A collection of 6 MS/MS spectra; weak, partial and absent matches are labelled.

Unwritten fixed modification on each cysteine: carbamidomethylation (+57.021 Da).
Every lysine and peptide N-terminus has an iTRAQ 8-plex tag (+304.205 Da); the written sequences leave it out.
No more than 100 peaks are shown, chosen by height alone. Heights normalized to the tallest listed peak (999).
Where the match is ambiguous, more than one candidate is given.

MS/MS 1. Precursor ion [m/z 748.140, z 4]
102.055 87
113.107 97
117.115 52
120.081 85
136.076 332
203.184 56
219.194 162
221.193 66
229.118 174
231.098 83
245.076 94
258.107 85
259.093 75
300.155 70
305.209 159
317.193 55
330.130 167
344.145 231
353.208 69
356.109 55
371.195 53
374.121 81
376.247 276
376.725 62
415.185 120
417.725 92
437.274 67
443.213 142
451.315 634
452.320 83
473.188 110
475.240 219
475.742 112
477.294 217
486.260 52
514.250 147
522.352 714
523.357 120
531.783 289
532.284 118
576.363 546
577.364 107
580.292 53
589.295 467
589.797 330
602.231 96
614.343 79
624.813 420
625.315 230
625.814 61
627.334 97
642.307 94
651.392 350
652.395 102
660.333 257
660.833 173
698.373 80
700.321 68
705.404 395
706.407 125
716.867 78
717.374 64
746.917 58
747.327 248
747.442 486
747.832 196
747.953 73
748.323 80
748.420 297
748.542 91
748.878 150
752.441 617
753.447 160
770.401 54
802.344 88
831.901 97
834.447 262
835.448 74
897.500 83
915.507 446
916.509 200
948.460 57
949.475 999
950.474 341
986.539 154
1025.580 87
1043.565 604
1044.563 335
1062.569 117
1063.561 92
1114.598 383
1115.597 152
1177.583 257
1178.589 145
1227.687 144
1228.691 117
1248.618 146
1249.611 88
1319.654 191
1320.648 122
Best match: ATVEEDLDAALDDVLAGAYTEAK selected as M+1 - high
Modifications: only the fixed ones
Elemental formula: C116[13C]14H210N30[15N]2O47
Calculated monoisotopic mass: 2987.5437 Da
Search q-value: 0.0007
From protein: Uncharacterized protein (PTTT1_LOCUS14128, A0A8J9S5Z6)
Species: Phaeodactylum tricornutum
Neutral mass: 2988.531 Da (M+1 peak)
Residues whose order the peaks leave open: L7-D8, L11-V14
What each peak is: E immonium (102.06) | reporter ion (113.11) | reporter ion (117.12) | Y immonium (136.08) | VE internal (229.12) | TE internal (231.10) | ED internal (245.08) | DAA internal (258.11) | EE internal (259.09) | LDA internal (300.16) | cleaved tag (305.21) | y3-H2O(2+) (317.19) | DDV internal (330.13) | DLD internal (344.15) | b1 (376.25) | y4(2+) (376.73) | LDDV internal (443.21) | y1 (451.32) | y1 iso1 (452.32) | VEED internal (473.19) | b2 (477.29) | y2 (522.35) | y2 iso1 (523.36) | b3 (576.36) | b3 iso1 (577.36) | y9(2+) (614.34) | y3 (651.39) | y3 iso1 (652.40) | b4 (705.40) | b4 iso1 (706.41) | y4 (752.44) | y4 iso1 (753.45) | b5 (834.45) | b5 iso1 (835.45) | y5-H2O (897.50) | y5 (915.51) | y5 iso1 (916.51) | b6 (949.48) | b6 iso1 (950.47) | y6 (986.54) | y7 (1043.57) | y7 iso1 (1044.56) | y8 (1114.60) | y8 iso1 (1115.60) | b8 (1177.58) | b8 iso1 (1178.59) | y9 (1227.69) | y9 iso1 (1228.69) | b9 (1248.62) | b9 iso1 (1249.61) | b10 (1319.65) | b10 iso1 (1320.65)

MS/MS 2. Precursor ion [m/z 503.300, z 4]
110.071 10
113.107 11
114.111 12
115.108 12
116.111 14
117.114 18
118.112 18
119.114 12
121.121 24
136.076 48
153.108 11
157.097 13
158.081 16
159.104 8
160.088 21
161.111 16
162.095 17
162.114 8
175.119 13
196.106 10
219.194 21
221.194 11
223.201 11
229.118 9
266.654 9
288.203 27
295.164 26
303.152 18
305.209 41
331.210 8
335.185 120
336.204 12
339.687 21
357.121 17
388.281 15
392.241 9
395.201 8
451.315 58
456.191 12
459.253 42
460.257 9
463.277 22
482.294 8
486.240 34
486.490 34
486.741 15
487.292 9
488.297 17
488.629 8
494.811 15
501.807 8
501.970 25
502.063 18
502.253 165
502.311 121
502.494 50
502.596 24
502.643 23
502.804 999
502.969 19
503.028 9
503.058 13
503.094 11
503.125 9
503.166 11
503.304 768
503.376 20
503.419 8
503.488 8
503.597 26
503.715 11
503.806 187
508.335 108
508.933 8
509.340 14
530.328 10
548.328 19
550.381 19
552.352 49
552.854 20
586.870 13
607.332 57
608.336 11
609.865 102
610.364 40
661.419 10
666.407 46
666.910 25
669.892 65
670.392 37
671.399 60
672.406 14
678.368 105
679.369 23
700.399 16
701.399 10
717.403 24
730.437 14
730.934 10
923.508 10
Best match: SASGALDKYGK selected as M+1 - high
Modifications: only the fixed ones
Elemental formula: C68[13C]21H149N22[15N]3O26
Calculated monoisotopic mass: 2008.1721 Da
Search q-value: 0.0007
From protein: Uncharacterized protein (PHATRDRAFT_46022, B7FZT0)
Species: Phaeodactylum tricornutum
Neutral mass: 2009.171 Da (M+1 peak)
Residues whose order the peaks leave open: none
What each peak is: reporter ion (113.11) | reporter ion (114.11) | reporter ion (115.11) | reporter ion (116.11) | reporter ion (117.11) | reporter ion (118.11) | reporter ion (119.11) | reporter ion (121.12) | Y immonium (136.08) | LD internal (229.12) | cleaved tag (305.21) | y3(2+) (336.20) | b1 (392.24) | y1 (451.32) | b2 (463.28) | y8(3+) (487.29) | y2 (508.34) | y2 iso1 (509.34) | DK internal (548.33) | y4(2+) (552.35) | y4(2+) iso1 (552.85) | b4 (607.33) | b4 iso1 (608.34) | y5(2+) (609.87) | y5(2+) iso1 (610.36) | LDK internal (661.42) | y6(2+) (666.41) | y6(2+) iso1 (666.91) | b8(2+) (669.89) | p(3+) (670.39) | y3 (671.40) | y3 iso1 (672.41) | b5 (678.37) | b5 iso1 (679.37) | y8(2+) (730.44) | y8(2+) iso1 (730.93)

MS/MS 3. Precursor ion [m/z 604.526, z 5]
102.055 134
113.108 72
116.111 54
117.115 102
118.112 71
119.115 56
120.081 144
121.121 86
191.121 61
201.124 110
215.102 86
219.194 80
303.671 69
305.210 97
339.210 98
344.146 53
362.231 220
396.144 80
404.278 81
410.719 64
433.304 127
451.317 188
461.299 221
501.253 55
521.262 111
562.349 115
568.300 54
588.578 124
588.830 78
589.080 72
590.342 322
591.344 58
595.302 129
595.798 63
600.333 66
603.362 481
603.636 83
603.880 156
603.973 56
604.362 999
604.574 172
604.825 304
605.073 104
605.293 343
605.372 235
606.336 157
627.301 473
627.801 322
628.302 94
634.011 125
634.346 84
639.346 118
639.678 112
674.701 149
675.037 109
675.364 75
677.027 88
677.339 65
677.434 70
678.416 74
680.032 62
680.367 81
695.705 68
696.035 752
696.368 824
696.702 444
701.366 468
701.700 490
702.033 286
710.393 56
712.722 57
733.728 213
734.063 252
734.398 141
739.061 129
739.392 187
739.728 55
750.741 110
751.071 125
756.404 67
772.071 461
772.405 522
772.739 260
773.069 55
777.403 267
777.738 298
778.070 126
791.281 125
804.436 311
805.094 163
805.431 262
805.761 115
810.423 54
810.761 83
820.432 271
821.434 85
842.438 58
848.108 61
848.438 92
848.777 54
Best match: unidentified
Neutral mass: 3017.594 Da

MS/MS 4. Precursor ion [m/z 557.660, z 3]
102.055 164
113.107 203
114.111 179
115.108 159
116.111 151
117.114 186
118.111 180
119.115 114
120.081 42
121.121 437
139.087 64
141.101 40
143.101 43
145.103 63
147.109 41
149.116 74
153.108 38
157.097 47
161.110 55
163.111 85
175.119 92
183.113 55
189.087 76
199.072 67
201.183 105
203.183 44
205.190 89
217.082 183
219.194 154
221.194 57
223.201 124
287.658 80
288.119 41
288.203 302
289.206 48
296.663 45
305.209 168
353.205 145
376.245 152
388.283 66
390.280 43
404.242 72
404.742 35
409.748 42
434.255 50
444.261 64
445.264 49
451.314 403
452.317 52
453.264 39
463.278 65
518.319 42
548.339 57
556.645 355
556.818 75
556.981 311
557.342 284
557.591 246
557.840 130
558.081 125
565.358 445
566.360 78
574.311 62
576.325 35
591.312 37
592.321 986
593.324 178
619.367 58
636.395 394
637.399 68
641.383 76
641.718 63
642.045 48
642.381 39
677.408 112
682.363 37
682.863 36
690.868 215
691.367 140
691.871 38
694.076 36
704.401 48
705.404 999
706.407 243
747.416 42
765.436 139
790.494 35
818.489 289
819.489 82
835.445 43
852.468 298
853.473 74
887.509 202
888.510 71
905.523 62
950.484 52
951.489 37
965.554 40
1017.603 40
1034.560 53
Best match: ASELLSEANK selected as M+1 - high
Modifications: only the fixed ones
Elemental formula: C58[13C]14H124N18[15N]2O24
Calculated monoisotopic mass: 1668.9508 Da
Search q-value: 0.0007
From protein: ATP synthase subunit b', chloroplastic (atpF2, A0T0E8)
Species: Phaeodactylum tricornutum
Neutral mass: 1669.958 Da (M+1 peak)
Residues whose order the peaks leave open: none
What each peak is: E immonium (102.06) | reporter ion (113.11) | reporter ion (114.11) | reporter ion (115.11) | reporter ion (116.11) | reporter ion (117.11) | reporter ion (118.11) | reporter ion (119.12) | reporter ion (121.12) | SE-CO internal (189.09) | SE-H2O internal (199.07) | SE internal (217.08) | SEA internal (288.12) | cleaved tag (305.21) | b1 (376.25) | y1 (451.31) | y1 iso1 (452.32) | b2 (463.28) | y2 (565.36) | y2 iso1 (566.36) | b3-H2O (574.31) | b3 (592.32) | b3 iso1 (593.32) | y3-NH3 (619.37) | y3 (636.40) | y3 iso1 (637.40) | a4 (677.41) | b4 (705.40) | b4 iso1 (706.41) | y4 (765.44) | a5 (790.49) | b5 (818.49) | b5 iso1 (819.49) | y5-NH3 (835.45) | y5 (852.47) | y5 iso1 (853.47) | b6-H2O (887.51) | b6-H2O iso1 (888.51) | b6 (905.52) | y6 (965.55) | b7 (1034.56)

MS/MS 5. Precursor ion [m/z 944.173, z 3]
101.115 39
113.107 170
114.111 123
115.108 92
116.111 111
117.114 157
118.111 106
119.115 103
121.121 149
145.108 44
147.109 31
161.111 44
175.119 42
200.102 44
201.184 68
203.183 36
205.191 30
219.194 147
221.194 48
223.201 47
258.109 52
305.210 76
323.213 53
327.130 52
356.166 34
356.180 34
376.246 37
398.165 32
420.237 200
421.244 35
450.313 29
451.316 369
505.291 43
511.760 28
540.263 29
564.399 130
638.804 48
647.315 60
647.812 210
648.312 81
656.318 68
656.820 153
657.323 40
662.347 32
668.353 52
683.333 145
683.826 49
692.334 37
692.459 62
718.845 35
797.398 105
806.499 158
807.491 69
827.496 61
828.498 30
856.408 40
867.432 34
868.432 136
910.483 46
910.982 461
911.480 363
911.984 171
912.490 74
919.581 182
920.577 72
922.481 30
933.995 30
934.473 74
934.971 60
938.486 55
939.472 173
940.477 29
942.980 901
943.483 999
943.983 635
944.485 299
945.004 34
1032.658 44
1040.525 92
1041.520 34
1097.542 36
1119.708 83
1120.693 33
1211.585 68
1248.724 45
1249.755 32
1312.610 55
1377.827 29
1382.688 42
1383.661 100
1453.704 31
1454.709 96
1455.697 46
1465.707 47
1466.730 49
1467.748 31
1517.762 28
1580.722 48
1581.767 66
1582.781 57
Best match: AQ(+0.98)YEAATGNTAAQESILNQIK - high
Modifications: deamidation on Q2
Elemental formula: C108[13C]14H200N32[15N]2O42
Calculated monoisotopic mass: 2829.4970 Da
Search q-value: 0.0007
From protein: Coatomer subunit epsilon (COPIepsilon, B7FUJ7)
Species: Phaeodactylum tricornutum
Neutral mass: 2829.497 Da
Residues whose order the peaks leave open: none
What each peak is: reporter ion (113.11) | reporter ion (114.11) | reporter ion (115.11) | reporter ion (116.11) | reporter ion (117.11) | reporter ion (118.11) | reporter ion (119.12) | reporter ion (121.12) | cleaved tag (305.21) | b1 (376.25) | y1 (451.32) | b2 (505.29) | y2 (564.40) | b3 (668.35) | y3 (692.46) | b4 (797.40) | y4 (806.50) | b5 (868.43) | a6 (911.48) | a6 iso1 (912.49) | y5 (919.58) | y5 iso1 (920.58) | p-NH3(3+) (938.49) | b6 (939.47) | b6 iso1 (940.48) | y6 (1032.66) | b7 (1040.53) | b7 iso1 (1041.52) | b8 (1097.54) | y7 (1119.71) | b9 (1211.59) | y8 (1248.72) | b10 (1312.61) | b11 (1383.66) | b12 (1454.71)

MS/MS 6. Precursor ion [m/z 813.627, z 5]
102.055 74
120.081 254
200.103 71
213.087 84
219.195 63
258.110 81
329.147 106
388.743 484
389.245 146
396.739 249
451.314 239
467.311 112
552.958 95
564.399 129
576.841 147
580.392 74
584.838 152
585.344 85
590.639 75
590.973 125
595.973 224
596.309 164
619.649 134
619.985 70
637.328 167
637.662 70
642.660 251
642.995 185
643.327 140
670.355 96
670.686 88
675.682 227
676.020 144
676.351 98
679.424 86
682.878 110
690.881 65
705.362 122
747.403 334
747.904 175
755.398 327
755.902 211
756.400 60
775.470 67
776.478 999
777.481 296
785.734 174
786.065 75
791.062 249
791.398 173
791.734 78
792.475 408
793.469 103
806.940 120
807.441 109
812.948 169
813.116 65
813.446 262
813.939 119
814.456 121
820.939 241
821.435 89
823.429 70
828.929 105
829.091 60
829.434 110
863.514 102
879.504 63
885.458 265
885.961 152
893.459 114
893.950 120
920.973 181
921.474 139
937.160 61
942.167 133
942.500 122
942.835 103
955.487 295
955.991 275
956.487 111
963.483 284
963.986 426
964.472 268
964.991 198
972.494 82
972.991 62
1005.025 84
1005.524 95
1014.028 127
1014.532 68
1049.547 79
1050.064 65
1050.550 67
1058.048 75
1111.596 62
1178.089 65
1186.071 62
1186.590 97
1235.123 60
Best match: unknown
Neutral mass: 4063.099 Da

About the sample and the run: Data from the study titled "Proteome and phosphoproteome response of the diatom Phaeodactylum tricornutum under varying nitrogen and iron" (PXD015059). The specimen is from Phaeodactylum tricornutum. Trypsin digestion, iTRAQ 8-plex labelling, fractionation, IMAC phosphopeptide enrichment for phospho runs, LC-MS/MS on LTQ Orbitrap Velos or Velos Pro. The sample was digested using trypsin. Run on LTQ Orbitrap Velos.